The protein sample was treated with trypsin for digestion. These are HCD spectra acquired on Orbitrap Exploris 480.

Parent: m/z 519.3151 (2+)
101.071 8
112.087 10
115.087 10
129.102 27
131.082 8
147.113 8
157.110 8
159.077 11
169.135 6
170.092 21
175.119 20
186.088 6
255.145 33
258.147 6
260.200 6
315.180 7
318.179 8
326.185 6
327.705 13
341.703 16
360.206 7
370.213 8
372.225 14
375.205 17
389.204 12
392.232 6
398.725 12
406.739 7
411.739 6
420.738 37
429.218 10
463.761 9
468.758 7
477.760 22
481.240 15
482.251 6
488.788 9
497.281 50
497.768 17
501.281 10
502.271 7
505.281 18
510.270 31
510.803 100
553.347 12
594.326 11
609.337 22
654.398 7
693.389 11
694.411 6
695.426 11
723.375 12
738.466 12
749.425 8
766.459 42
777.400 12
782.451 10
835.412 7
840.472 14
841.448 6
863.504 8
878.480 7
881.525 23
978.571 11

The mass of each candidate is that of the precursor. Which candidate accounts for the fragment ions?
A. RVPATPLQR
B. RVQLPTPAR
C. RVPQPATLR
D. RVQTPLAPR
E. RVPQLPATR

Which one? D, RVQTPLAPR. Per candidate, the matched b and y ions number 4 for A, 7 for B, 4 for C, 9 for D and 4 for E.

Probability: 99%
Peak assignments: 101.071 immonium Q; 112.087 immonium R-17; 157.110 y1-18; 175.119 y1; 255.145 y2-17; 326.185 y3-17; 327.705 y6^2+; 510.803 precursor-17^2+; 553.347 y5; 654.398 y6; 695.426 b6; 738.466 a7; 749.425 b7-17; 766.459 b7; 782.451 y7; 863.504 b8; 881.525 y8